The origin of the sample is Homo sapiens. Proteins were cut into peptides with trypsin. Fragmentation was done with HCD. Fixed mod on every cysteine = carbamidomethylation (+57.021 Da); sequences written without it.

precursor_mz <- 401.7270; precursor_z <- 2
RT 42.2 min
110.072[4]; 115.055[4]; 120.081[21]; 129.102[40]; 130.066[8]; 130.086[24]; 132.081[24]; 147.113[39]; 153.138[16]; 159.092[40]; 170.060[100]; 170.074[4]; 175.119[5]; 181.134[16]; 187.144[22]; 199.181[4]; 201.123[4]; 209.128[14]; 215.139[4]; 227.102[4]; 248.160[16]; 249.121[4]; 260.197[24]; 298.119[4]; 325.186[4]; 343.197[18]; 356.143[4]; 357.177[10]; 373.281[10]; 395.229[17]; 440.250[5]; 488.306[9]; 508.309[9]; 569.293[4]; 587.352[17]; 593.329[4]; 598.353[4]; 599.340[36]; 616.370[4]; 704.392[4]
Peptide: WQDIIK
Posterior probability: 50%
Could also be: WQDILK [50%]
Mass alone cannot separate the I and L versions.
Precursor neutral mass: 801.439 Da
Fragment ions, taking the likeliest candidate:
110.072[4] <n/a>; 115.055[4] <n/a>; 120.081[21] <n/a>; 129.102[40] <y_1-H2O>; 130.066[8] <n/a>; 130.086[24] <y_1-NH3>; 132.081[24] <n/a>; 147.113[39] <y_1>; 153.138[16] <n/a>; 159.092[40] <Imm-W>; 170.060[100] <n/a>; 170.074[4] <n/a>; 175.119[5] <n/a>; 181.134[16] <n/a>; 187.144[22] <n/a>; 199.181[4] <n/a>; 201.123[4] <n/a>; 209.128[14] <n/a>; 215.139[4] <n/a>; 227.102[4] <n/a>; 248.160[16] <n/a>; 249.121[4] <n/a>; 260.197[24] <y_2>; 298.119[4] <b_2-NH3>; 325.186[4] <n/a>; 343.197[18] <n/a>; 356.143[4] <n/a>; 357.177[10] <QDI internal>; 373.281[10] <y_3>; 395.229[17] <n/a>; 440.250[5] <n/a>; 488.306[9] <y_4>; 508.309[9] <n/a>; 569.293[4] <n/a>; 587.352[17] <n/a>; 593.329[4] <n/a>; 598.353[4] <y_5-H2O>; 599.340[36] <y_5-NH3>; 616.370[4] <y_5>; 704.392[4] <n/a>